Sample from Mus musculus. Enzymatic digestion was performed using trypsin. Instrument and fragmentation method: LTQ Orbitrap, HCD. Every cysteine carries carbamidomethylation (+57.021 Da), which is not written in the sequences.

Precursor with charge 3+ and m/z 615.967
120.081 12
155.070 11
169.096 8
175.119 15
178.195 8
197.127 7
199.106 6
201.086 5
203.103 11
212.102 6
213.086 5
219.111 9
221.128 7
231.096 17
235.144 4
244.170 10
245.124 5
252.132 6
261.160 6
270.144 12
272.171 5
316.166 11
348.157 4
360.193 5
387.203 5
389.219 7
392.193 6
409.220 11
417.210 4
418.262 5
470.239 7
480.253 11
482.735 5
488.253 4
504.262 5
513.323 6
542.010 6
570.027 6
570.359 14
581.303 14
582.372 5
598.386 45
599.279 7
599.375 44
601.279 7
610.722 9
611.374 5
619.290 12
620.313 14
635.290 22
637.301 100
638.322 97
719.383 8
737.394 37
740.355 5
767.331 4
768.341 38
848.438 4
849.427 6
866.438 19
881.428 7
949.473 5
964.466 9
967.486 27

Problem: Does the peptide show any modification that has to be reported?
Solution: Yes (dimethylation on the N-terminus).

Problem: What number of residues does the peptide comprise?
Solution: Its length is 17 residues.

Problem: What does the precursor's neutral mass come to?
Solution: Multiplying (m/z − 1.00728) by 3 gives a neutral mass of 1844.879 Da.

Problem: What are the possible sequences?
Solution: [+28.0313]-STTTTDMITEVGTAFSR
Chance of being right: 0.90

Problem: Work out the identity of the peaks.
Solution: 120.081 imm F; 175.119 y1+; 199.106 b2-H2O+; 245.124 y2-NH3+; 360.193 y7-H2O++; 392.193 y3-NH3+; 409.220 y3+; 480.253 y4+; 581.303 y5+; 620.313 y6-H2O+; 635.290 b6+; 638.322 y6+; 719.383 y7-H2O+; 737.394 y7+; 866.438 y8+; 949.473 y9-H2O+; 967.486 y9+

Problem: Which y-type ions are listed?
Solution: y1, y3, y4, y5, y6, y7, y8 and y9.

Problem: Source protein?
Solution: ATP-dependent (S)-NAD(P)H-hydrate dehydratase (Naxd, Q9CZ42), residues 323 to 339.